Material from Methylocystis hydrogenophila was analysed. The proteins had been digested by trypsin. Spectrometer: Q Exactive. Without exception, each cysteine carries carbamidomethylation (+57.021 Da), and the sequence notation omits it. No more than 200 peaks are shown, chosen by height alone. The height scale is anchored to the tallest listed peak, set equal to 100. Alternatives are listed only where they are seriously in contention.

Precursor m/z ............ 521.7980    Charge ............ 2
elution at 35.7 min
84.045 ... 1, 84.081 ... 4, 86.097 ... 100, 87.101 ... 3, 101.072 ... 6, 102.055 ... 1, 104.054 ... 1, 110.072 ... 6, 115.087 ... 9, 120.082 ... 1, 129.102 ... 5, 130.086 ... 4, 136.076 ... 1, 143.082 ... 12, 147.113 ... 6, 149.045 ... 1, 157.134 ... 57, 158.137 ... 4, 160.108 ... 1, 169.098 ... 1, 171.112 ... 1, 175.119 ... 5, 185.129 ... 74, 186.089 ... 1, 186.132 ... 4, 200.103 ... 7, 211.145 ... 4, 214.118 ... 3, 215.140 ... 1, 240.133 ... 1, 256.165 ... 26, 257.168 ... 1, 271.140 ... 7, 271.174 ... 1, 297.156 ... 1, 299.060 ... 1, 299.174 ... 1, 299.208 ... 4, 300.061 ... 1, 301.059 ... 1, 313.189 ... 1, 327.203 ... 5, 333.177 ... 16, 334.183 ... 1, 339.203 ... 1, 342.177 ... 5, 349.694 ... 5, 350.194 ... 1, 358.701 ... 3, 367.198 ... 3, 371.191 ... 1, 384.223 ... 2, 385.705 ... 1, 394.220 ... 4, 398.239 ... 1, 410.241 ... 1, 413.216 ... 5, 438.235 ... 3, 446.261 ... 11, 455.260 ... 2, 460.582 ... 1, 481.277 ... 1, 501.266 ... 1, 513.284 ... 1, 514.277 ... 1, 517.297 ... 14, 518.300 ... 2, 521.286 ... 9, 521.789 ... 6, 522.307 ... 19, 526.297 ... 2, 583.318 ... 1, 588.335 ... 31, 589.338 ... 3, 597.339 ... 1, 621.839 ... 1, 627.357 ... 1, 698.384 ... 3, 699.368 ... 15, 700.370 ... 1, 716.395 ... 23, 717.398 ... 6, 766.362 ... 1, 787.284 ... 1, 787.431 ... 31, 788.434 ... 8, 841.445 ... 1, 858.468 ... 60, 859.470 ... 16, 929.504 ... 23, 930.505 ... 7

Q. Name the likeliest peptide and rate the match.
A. LAAAQAALGEK, 99%

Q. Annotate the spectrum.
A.
84.045 → imm(E-H2O)
84.081 → imm(K-NH3)
86.097 → imm(L/I)
87.101 → imm(L/I) M+1
101.072 → imm(Q)
102.055 → imm(E)
115.087 → int. AA-CO
129.102 → y1-H2O
130.086 → y1-NH3
143.082 → int. AA
147.113 → y1
157.134 → a2
158.137 → a2 M+1
171.112 → int. LG
185.129 → b2
186.132 → b2 M+1
200.103 → int. AQ
214.118 → int. AAA
256.165 → b3
257.168 → b3 M+1
271.140 → int. AAQ
299.208 → a4
313.189 → int. AALG
327.203 → b4
333.177 → y3
334.183 → y3 M+1
342.177 → int. AAAQ
349.694 → y7-H2O++
350.194 → y7-H2O++ M+1
358.701 → y7++
371.191 → int. ALGE
384.223 → int. QAAL
385.705 → y8-NH3++
394.220 → y8++
438.235 → b5-NH3
446.261 → y4
455.260 → b5
513.284 → precursor-NH3++
517.297 → y5
518.300 → y5 M+1
526.297 → b6
588.335 → y6
589.338 → y6 M+1
597.339 → b7
698.384 → y7-H2O
699.368 → y7-NH3
700.370 → y7-NH3 M+1
716.395 → y7
717.398 → y7 M+1
787.431 → y8
788.434 → y8 M+1
841.445 → y9-NH3
858.468 → y9
859.470 → y9 M+1
929.504 → y10
930.505 → y10 M+1